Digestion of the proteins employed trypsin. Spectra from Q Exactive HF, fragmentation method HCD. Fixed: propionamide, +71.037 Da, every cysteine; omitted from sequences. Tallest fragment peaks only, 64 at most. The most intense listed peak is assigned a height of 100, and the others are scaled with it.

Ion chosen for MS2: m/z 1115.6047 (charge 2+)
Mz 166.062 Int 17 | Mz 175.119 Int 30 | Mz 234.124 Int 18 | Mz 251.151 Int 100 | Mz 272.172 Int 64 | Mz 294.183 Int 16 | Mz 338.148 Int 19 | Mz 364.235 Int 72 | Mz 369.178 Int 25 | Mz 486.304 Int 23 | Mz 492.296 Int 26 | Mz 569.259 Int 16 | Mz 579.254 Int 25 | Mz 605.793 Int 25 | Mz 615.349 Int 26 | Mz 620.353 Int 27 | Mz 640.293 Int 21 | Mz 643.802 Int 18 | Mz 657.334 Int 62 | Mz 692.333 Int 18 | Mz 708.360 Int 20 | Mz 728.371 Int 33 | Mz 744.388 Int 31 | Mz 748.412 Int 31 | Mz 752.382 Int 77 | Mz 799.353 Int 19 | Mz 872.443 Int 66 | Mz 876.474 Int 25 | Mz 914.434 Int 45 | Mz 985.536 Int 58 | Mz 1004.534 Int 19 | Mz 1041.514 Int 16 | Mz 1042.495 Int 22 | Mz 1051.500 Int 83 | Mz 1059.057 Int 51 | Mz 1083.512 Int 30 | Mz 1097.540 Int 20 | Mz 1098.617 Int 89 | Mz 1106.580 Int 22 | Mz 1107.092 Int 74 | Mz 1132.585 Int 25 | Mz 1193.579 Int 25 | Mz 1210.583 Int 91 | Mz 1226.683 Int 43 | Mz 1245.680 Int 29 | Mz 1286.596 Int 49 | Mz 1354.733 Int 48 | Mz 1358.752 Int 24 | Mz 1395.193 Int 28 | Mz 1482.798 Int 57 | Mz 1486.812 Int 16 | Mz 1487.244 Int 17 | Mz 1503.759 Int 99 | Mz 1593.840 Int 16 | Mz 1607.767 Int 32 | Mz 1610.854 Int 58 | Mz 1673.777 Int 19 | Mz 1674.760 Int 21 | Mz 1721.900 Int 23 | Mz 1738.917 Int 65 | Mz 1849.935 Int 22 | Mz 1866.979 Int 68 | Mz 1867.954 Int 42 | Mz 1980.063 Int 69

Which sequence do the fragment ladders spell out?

From precursor m/z 1115.6047 and charge 2+, the neutral mass comes to 2229.195 Da.

y series, read from the C-terminus, starting from water plus a proton (19.018):
y1 175.119: +156.101 = R
y2 272.172: +97.053 = P
y4 486.304: +214.132 = a gap that may be L/I + T (this step gives no order)
y5 615.349: +129.045 = E
y6 744.388: +129.039 = E
y7 872.443: +128.055 = Q
y8 985.536: +113.093 = L/I
y9 1098.617: +113.081 = L/I
y10 1226.683: +128.066 = Q
y11 1354.733: +128.050 = Q
y12 1482.798: +128.065 = Q
y13 1610.854: +128.056 = Q
y14 1738.917: +128.063 = Q
y15 1866.979: +128.062 = Q
y16 1980.063: +113.084 = L/I
What remains between the final y ion and the whole peptide (MH+)? 250.14 = a gap that may be H + L/I (this step gives no order)

b ions, from the N-terminus, starting at a proton (1.007):
b2 251.151: +250.144 = a gap that may be H + L/I (this step gives no order)
b3 364.235: +113.084 = L/I
b4 492.296: +128.061 = Q
b5 620.353: +128.057 = Q
b6 748.412: +128.059 = Q
b7 876.474: +128.062 = Q
b8 1004.534: +128.060 = Q
b9 1132.585: +128.051 = Q
b10 1245.680: +113.095 = L/I
b11 1358.752: +113.072 = L/I
b12 1486.812: +128.060 = Q

Reading, N- to C-terminus: [gap 250.144]LQQQQQQLLQEE[gap 214.132]PR (unresolved stretches are given as masses). L is written for L/I.

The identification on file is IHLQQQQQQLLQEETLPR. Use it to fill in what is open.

IH weighs 250.143, for the gap of 250.144.
TL weighs 214.132, for the gap of 214.132.
Calculated mass 2229.187 Da; observed 2229.195 Da.

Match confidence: 0.99
Peak assignments: [(175.119, "y1"), (251.151, "b2"), (272.172, "y2"), (364.235, "b3"), (486.304, "y4"), (492.296, "b4"), (615.349, "y5"), (620.353, "b5"), (744.388, "y6"), (748.412, "b6"), (872.443, "y7"), (876.474, "b7"), (985.536, "y8"), (1004.534, "b8"), (1059.057, "y17^2"), (1098.617, "y9"), (1106.580, "precursor-H2O^2"), (1107.092, "precursor-NH3^2"), (1132.585, "b9"), (1226.683, "y10"), (1245.680, "b10"), (1354.733, "y11"), (1358.752, "b11"), (1482.798, "y12"), (1486.812, "b12"), (1593.840, "y13-NH3"), (1610.854, "y13"), (1721.900, "y14-NH3"), (1738.917, "y14"), (1849.935, "y15-NH3"), (1866.979, "y15"), (1980.063, "y16")]